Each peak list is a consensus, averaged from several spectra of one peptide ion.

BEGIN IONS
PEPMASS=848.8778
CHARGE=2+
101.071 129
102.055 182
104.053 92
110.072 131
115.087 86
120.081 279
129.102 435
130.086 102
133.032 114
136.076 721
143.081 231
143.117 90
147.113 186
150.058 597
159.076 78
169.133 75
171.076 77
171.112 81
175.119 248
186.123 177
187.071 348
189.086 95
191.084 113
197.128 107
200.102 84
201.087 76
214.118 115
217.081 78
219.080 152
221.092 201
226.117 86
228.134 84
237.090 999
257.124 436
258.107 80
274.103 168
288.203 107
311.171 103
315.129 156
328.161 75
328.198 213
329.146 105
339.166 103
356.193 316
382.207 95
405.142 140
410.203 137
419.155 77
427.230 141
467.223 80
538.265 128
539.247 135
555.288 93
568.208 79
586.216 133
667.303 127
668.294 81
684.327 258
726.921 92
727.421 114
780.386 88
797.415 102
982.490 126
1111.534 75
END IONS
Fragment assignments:
  237.090 y2
  136.076 imm Y
  150.058 y1
  257.124 b3
  187.071 internal-GE
  356.193 b4
  684.327 b7
  143.081 b2
  328.198 a4
  221.092 internal-YG
  102.055 imm E
  186.123 internal-NV-CO
  274.103 internal-GES
  315.129 internal-NAE
  219.080 y2-H2O
  427.230 b5
  405.142 y4-H2O
  410.203 b5-NH3
  586.216 y5
  101.071 imm Q
  538.265 b6-NH3
  667.303 b7-NH3
  982.490 b10
  214.118 internal-NV
  329.146 internal-AQE
  339.166 b4-NH3
  797.415 b8
  189.086 internal-ES-CO
  555.288 b6
  104.053 imm M
  143.117 internal-VA-CO
  780.386 b8-NH3
  115.087 a2
  200.102 internal-AQ
  228.134 internal-IN
  171.112 internal-VA
  668.294 b7-NH3 iso1
  258.107 internal-QE
  568.208 y5-H2O
  217.081 internal-ES
  159.076 internal-GE-CO
  201.087 internal-AE
  1111.534 b11
Putative IDs:
1) AANVAQEINAEYGESM | 0.99
Chemical formula: C70H109N19O28S; Theoretical neutral mass: 1695.7410 Da; From protein: Sorbitol-6-phosphate 2-dehydrogenase (srlD, P05707); Residues whose order the peaks leave open: N9-A10, Y12-E14

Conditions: This sample is of Escherichia coli origin. Fragmentation | HCD.